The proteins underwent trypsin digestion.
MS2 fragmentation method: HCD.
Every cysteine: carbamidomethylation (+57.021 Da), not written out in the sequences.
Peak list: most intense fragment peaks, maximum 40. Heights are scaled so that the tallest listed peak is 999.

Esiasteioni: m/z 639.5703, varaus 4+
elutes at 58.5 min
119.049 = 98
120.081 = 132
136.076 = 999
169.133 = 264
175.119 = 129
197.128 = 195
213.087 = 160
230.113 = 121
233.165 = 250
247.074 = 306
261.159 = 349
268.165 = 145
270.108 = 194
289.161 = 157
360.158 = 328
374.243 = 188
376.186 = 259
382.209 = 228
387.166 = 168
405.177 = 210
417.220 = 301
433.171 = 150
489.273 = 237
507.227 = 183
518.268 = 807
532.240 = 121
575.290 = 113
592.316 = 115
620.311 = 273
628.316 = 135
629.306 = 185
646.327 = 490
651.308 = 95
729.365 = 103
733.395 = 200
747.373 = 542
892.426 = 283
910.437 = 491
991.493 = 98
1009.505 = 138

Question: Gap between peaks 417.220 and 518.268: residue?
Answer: Spacing 101.048 -> threonine (T), residue mass 101.048.

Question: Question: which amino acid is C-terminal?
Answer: R (arginine).

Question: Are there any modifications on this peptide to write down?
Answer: None.

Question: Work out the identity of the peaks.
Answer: {"175.119": "y1", "289.161": "y2", "417.220": "y3", "518.268": "y4", "646.327": "y5", "747.373": "y6", "910.437": "y7", "1009.505": "y8", "247.074": "b2", "360.158": "b3", "507.227": "b4", "620.311": "b5", "733.395": "b6", "628.316": "y5-H2O", "629.306": "y5-NH3", "729.365": "y6-H2O", "892.426": "y7-H2O", "991.493": "y8-H2O", "592.316": "a5", "169.133": "int PV-CO", "197.128": "int PV", "213.087": "int PD", "230.113": "int TQ", "233.165": "int IF-CO", "261.159": "int IF", "268.165": "int PVA", "270.108": "int PDG", "374.243": "int IFL", "376.186": "int DIF", "382.209": "int PVAN", "433.171": "int PDGY", "489.273": "int DIFL", "532.240": "int PDGYV", "120.081": "imm F", "136.076": "imm Y"}

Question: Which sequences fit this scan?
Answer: MDIFLLPVANPDGYVYTQTQNR (0.99)